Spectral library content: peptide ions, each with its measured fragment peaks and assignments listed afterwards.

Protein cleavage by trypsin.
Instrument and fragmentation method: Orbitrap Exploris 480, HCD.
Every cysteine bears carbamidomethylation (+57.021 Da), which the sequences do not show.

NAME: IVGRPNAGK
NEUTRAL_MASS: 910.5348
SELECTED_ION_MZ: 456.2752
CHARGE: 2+
mass/charge | Relative % | annotation
--- | --- | ---
101.071 | 7 | 
102.055 | 8 | 
110.071 | 32 | 
112.087 | 5 | imm(R-NH3)
120.081 | 8 | 
129.102 | 50 | y1-H2O
130.086 | 15 | y1-NH3
136.076 | 41 | 
145.061 | 5 | 
147.113 | 19 | y1
155.082 | 6 | 
157.097 | 5 | 
171.149 | 58 | 
175.119 | 30 | 
185.165 | 52 | a2
199.144 | 23 | 
201.123 | 5 | 
202.083 | 8 | 
204.133 | 12 | y2
213.159 | 13 | b2
235.144 | 19 | 
255.146 | 5 | 
308.134 | 21 | 
322.134 | 8 | 
335.150 | 5 | 
357.717 | 12 | 
399.734 | 12 | y8++
407.251 | 14 | 
428.261 | 6 | 
442.712 | 5 | 
446.219 | 5 | 
446.725 | 5 | 
447.775 | 5 | 
486.270 | 7 | y5
498.211 | 19 | 
501.245 | 9 | 
506.202 | 5 | 
513.349 | 25 | 
520.762 | 9 | 
552.754 | 10 | 
553.268 | 7 | 
602.298 | 6 | 
615.268 | 7 | 
627.260 | 30 | 
627.395 | 7 | 
629.343 | 6 | 
634.296 | 6 | 
637.380 | 6 | b6
643.257 | 18 | 
680.424 | 5 | a7
681.389 | 7 | 
682.363 | 11 | y7-NH3
697.408 | 9 | 
699.388 | 71 | y7
708.419 | 10 | b7
714.425 | 100 | 
726.326 | 11 | 
765.437 | 17 | b8
781.438 | 6 | y8-NH3
783.453 | 5 | 
798.459 | 45 | y8
801.392 | 6 | 
811.382 | 4 | 
813.495 | 12 | 
Chance of being right: 0.99

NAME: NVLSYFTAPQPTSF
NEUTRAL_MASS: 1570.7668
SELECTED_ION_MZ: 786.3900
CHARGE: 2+
mass/charge | Relative % | annotation
--- | --- | ---
101.071 | 7 | imm(Q)
115.087 | 6 | 
120.080 | 22 | imm(F)
129.102 | 5 | 
136.075 | 15 | imm(Y)
155.081 | 4 | 
166.086 | 16 | y1
169.097 | 5 | internal AP
171.112 | 15 | internal PT-CO
181.097 | 7 | internal PT-H2O
183.076 | 6 | 
186.123 | 47 | a2
189.087 | 4 | internal TS
198.123 | 4 | internal PQ-CO
199.107 | 27 | internal PT
200.103 | 9 | 
201.123 | 8 | internal LS
207.112 | 9 | 
214.117 | 50 | b2
226.118 | 33 | internal PQ
235.106 | 12 | y2-H2O
253.117 | 33 | y2
268.127 | 14 | internal PTS-H2O
286.139 | 7 | internal PTS
297.154 | 6 | internal APQ
327.202 | 24 | b3
329.145 | 5 | 
354.166 | 6 | y3
396.222 | 15 | b4-H2O
406.207 | 5 | 
414.234 | 7 | b4
424.218 | 7 | internal PQPT
433.208 | 12 | y4-H2O
446.202 | 5 | 
451.217 | 100 | y4
493.243 | 5 | 
511.253 | 5 | internal LSYF
545.272 | 5 | 
552.239 | 4 | 
559.285 | 13 | b5-H2O
658.321 | 6 | y6-H2O
659.313 | 6 | 
665.329 | 6 | 
676.329 | 52 | y6
683.334 | 4 | 
696.362 | 4 | 
706.352 | 4 | b6-H2O
707.349 | 4 | 
708.338 | 5 | 
713.355 | 4 | 
724.364 | 8 | b6
747.358 | 21 | 
748.372 | 4 | 
758.406 | 6 | 
765.357 | 4 | 
807.413 | 5 | 
825.413 | 7 | b7
848.419 | 4 | y8
860.429 | 4 | 
861.422 | 6 | 
878.438 | 10 | b8-H2O
896.446 | 5 | b8
905.463 | 4 | 
1304.644 | 4 | 
Chance of being right: 0.99

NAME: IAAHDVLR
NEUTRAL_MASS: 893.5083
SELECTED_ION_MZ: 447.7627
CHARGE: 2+
mass/charge | Relative % | annotation
--- | --- | ---
110.071 | 28 | imm(H)
112.087 | 3 | imm(R-NH3)
115.087 | 9 | internal AA-CO
120.081 | 13 | 
129.102 | 13 | 
130.086 | 3 | 
136.076 | 45 | 
143.081 | 8 | internal AA
147.113 | 10 | 
149.023 | 3 | 
157.133 | 54 | a2
158.093 | 4 | y1-NH3
175.119 | 26 | y1
181.108 | 8 | internal AH-CO
185.128 | 67 | b2
192.077 | 4 | 
199.180 | 3 | 
209.103 | 14 | internal AH
232.139 | 5 | 
249.159 | 25 | 
253.093 | 4 | internal HD
256.165 | 8 | b3
260.197 | 3 | 
277.154 | 7 | 
280.140 | 6 | internal AAH
288.204 | 4 | y2
303.177 | 4 | 
317.216 | 3 | 
320.182 | 70 | y5++
324.131 | 4 | internal AHD
338.179 | 5 | 
343.018 | 4 | 
355.700 | 60 | y6++
361.027 | 8 | 
365.228 | 9 | a4
373.700 | 3 | 
387.272 | 24 | y3
391.219 | 76 | y7++
393.225 | 6 | b4
395.170 | 3 | internal AAHD
416.259 | 3 | 
417.262 | 4 | 
487.296 | 8 | 
488.299 | 10 | 
494.240 | 3 | 
502.298 | 70 | y4
508.252 | 4 | b5
523.262 | 3 | 
524.266 | 5 | 
525.262 | 5 | 
607.325 | 7 | b6
616.338 | 17 | 
617.344 | 37 | 
622.338 | 3 | 
637.349 | 4 | 
638.349 | 6 | 
639.357 | 57 | y5
652.344 | 3 | 
710.394 | 100 | y6
720.403 | 3 | b7
729.419 | 3 | 
730.425 | 11 | 
751.439 | 6 | 
781.431 | 62 | y7
Chance of being right: 0.99

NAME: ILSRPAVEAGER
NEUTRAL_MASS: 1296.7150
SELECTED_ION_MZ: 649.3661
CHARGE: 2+
mass/charge | Relative % | annotation
--- | --- | ---
101.071 | 9 | 
102.055 | 8 | imm(E)
110.071 | 14 | 
112.087 | 8 | imm(R-NH3)
120.081 | 11 | 
129.102 | 31 | 
136.076 | 9 | 
138.055 | 17 | 
143.118 | 7 | 
147.113 | 12 | 
158.092 | 10 | y1-NH3
175.119 | 96 | y1
187.144 | 100 | 
199.180 | 31 | a2
215.138 | 34 | 
227.176 | 22 | b2
249.160 | 11 | 
261.155 | 34 | 
277.155 | 20 | 
286.176 | 10 | 
288.202 | 14 | 
294.181 | 9 | 
344.157 | 10 | y3-NH3
347.203 | 7 | 
374.240 | 33 | 
415.200 | 8 | 
432.219 | 55 | y4
470.307 | 34 | b4
506.237 | 8 | 
541.758 | 9 | 
625.292 | 11 | 
628.357 | 10 | 
631.283 | 10 | 
640.368 | 33 | 
640.861 | 37 | 
641.354 | 12 | 
660.354 | 10 | 
661.368 | 9 | 
690.325 | 8 | 
747.402 | 12 | 
748.397 | 13 | 
749.410 | 12 | 
828.421 | 88 | y8
862.425 | 21 | 
863.426 | 23 | 
864.428 | 31 | 
865.442 | 8 | 
866.509 | 56 | b8
926.449 | 8 | 
937.557 | 13 | b9
949.413 | 8 | 
994.573 | 7 | b10
1010.477 | 9 | 
1011.466 | 18 | 
1016.512 | 9 | 
1017.506 | 15 | 
1018.508 | 22 | 
1054.524 | 40 | y10-NH3
1081.496 | 17 | 
1082.502 | 59 | 
1095.624 | 8 | 
1123.609 | 50 | b11
1141.632 | 11 | 
1167.612 | 7 | y11-NH3
Chance of being right: 0.99

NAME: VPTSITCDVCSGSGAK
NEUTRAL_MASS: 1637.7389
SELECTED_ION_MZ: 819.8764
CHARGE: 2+
mass/charge | Relative % | annotation
--- | --- | ---
129.102 | 7 | y1-H2O
147.113 | 11 | y1
169.133 | 27 | a2
171.113 | 11 | internal PT-CO
197.128 | 31 | b2
199.107 | 18 | internal PT
215.102 | 8 | internal DV
218.150 | 4 | y2
258.108 | 5 | 
262.085 | 7 | internal TC
268.129 | 11 | internal PTS-H2O
275.170 | 10 | y3
284.160 | 6 | 
286.139 | 26 | internal PTS
298.175 | 17 | b3
331.234 | 6 | 
357.175 | 6 | 
367.196 | 19 | b4-H2O
371.228 | 7 | 
381.216 | 11 | 
385.207 | 16 | b4
390.211 | 4 | 
399.222 | 10 | internal PTSI
405.174 | 4 | 
418.263 | 5 | 
419.224 | 6 | y5
446.260 | 5 | 
452.286 | 5 | 
470.221 | 5 | 
470.297 | 17 | a5
480.282 | 20 | b5-H2O
482.262 | 5 | 
490.198 | 5 | internal ITCD
498.294 | 15 | b5
506.256 | 14 | y6
543.223 | 5 | 
561.234 | 18 | 
581.326 | 4 | b6-H2O
599.349 | 7 | 
646.316 | 5 | 
666.286 | 22 | y7
674.312 | 10 | 
761.339 | 6 | y15-H2O++
765.357 | 16 | y8
770.342 | 41 | y15++
770.842 | 43 | y15++ 13C
775.334 | 4 | 
802.417 | 11 | 
810.872 | 5 | precursor-H2O++
811.369 | 11 | precursor-NH3++
811.859 | 7 | 
864.367 | 6 | 
874.402 | 5 | b8
880.385 | 18 | y9
979.402 | 6 | 
1036.417 | 26 | 
1040.415 | 39 | y10
1137.463 | 31 | 
1141.460 | 100 | y11
1254.546 | 22 | y12
1284.533 | 20 | 
1341.573 | 32 | y13
1355.564 | 5 | 
1442.624 | 32 | y14
Chance of being right: 0.99